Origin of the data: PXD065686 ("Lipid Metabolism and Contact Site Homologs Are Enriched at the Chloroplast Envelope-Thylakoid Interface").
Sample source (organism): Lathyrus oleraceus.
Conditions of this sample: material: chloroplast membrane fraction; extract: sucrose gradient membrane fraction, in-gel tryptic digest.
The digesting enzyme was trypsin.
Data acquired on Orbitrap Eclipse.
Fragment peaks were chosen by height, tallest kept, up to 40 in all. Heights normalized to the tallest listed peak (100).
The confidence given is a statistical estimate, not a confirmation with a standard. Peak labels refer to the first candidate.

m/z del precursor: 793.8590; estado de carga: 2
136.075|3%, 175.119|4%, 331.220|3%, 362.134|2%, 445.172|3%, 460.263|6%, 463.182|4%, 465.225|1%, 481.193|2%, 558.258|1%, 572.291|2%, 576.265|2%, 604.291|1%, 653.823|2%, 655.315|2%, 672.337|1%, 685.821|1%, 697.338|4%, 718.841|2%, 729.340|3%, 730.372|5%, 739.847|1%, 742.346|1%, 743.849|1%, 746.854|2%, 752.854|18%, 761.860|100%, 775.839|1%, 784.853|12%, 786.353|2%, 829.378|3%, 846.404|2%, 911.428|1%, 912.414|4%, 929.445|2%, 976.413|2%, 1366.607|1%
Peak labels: imm Y 136.075 | y(1) 175.119 | y(2) 331.220 | b(3)-H2O 362.134 | y(3) 460.263 | b(4)-H2O 463.182 | b(4) 481.193 | y(4)-NH3 558.258 | y(10)-CH4SO²⁺ 572.291 | b(5)-H2O 576.265 | y(10)²⁺ 604.291 | y(11)-CH4SO²⁺ 653.823 | y(5)-NH3 655.315 | y(5) 672.337 | y(11)²⁺ 685.821 | y(12)-CH4SO²⁺ 697.338 | y(12)²⁺ 729.340 | y(6)-NH3 742.346 | p-CH4SO²⁺ 761.860 | p-H2O²⁺ 784.853 | y(7)-NH3 829.378 | y(7) 846.404 | y(8)-CH4SO 929.445 | y(8)-NH3 976.413
Top hit: ESYTIM(ox)SSPDERR
P(correct): 0.99
Chemical formula: C64H103N19O26S
Backbone bonds with an ion: 9 of 12
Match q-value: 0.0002
Neutral mass: 1585.703 Da
Order not shown by the fragments: I5-M6, P9-D10